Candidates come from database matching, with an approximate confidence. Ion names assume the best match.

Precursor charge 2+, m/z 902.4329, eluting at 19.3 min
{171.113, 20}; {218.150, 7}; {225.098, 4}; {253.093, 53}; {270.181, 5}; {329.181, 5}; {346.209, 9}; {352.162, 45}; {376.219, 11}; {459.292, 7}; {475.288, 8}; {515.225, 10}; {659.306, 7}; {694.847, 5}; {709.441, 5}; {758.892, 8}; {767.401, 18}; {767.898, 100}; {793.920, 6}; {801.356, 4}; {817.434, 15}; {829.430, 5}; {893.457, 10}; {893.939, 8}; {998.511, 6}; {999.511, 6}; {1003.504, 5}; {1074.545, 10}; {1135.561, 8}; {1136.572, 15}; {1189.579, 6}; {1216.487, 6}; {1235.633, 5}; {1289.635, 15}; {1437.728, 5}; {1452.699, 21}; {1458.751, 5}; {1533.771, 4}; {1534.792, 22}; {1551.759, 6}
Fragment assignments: 218.150 y2, 225.098 a2, 253.093 b2, 329.181 VSAA internal, 352.162 b3, 376.219 y4, 475.288 y5, 515.225 b4, 801.356 b7, 1003.504 y10, 1074.545 y11, 1216.487 b11, 1289.635 y13, 1452.699 y14, 1551.759 y15
Matches:
* DHVYSQANDDAIVSAAK (prob. 0.99)
Modified residues: none; Formula: C76H118N22O29; Theoretical neutral mass: 1802.8435 Da; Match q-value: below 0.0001; Taxon: Cellulophaga lytica; Observed mass: 1802.851 Da; Residues the ladder does not order: D1-H2, S5-Q6, N8-A11, S14-A15, A16-K17

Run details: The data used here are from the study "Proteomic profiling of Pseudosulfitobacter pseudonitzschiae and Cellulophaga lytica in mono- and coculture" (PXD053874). Organisms in this study: Cellulophaga lytica and Pseudosulfitobacter pseudonitzschiae. Sample details: material: cells from agar colonies; medium: RMAR agar (1.2% agar). Proteins were proteolysed with trypsin. Precursors were fragmented using HCD; instrument: Orbitrap Exploris 480.